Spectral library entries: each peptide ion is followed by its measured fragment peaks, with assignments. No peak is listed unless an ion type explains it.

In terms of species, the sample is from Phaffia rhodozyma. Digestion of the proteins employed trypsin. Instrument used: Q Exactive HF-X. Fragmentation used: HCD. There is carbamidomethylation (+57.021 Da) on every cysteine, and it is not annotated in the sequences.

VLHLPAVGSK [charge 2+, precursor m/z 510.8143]
558.324  1000 y6
110.072  776 imm(H)
404.737  756 y8^2+
129.102  574 y1-H2O
350.219  531 b3
671.407  436 y7
130.086  311 y1-NH3
147.113  307 y1
185.165  244 a2
808.467  210 y8
291.166  187 y3
Match probability: 99%

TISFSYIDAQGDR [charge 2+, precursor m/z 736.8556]
187.144  1000 a2
1258.570  582 y11
1024.469  371 y9
215.139  358 b2
546.262  282 y5
774.374  252 y7
661.289  228 y6
937.437  227 y8
175.119  190 y1
120.081  179 imm(F)
207.113  167 int. SF-CO
284.160  151 b3-H2O
1171.537  134 y10
235.108  130 int. SF
302.171  117 b3
136.076  79 imm(Y)
347.167  60 y3
304.129  45 int. SFS-H2O
431.228  42 b4-H2O
251.102  41 int. SY
223.108  41 int. SY-CO
322.139  37 int. SFS
Match probability: 99%

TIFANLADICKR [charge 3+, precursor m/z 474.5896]
187.144  1000 a2
762.392  331 y6
120.081  241 imm(F)
691.355  189 y5
333.155  183 int. FAN
604.316  158 y10^2+
576.328  140 y4
219.113  121 int. FA
215.139  121 b2
191.118  119 int. FA-CO
175.119  105 y1
989.518  101 y8
875.477  96 y7
495.263  94 y8^2+
530.782  87 y9^2+
200.139  78 int. NL-CO
186.087  55 int. AN
463.244  54 y3
438.241  46 y7^2+
381.700  43 y6^2+
299.171  39 int. ANL
228.134  36 int. NL
972.492  31 y8-NH3
486.750  25 y8-NH3^2+
1060.557  25 y9
522.268  17 y9-NH3^2+
595.802  17 y10-NH3^2+
303.214  15 y2
346.181  13 y5^2+
1043.528  13 y9-NH3
Match probability: 99%